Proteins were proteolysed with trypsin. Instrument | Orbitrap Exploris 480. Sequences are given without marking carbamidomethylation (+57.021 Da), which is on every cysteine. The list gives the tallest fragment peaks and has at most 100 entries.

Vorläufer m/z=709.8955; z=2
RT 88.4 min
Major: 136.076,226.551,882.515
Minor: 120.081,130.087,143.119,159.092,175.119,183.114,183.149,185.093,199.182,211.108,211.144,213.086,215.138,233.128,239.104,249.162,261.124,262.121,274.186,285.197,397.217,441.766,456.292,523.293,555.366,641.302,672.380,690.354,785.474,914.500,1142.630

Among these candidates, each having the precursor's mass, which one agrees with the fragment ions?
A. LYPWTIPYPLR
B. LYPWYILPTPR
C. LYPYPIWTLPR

Answer: C (LYPYPIWTLPR). Match counts for b and y ions: 3 for A, 3 for B and 6 for C.

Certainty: 99%
Peak assignments: y7 = 882.515 | immonium Y = 136.076 | y9 = 1142.630 | immonium W = 159.092 | y5 = 672.380 | y7(2+) = 441.766 | y1 = 175.119 | a2 = 249.162 | y8(2+) = 523.293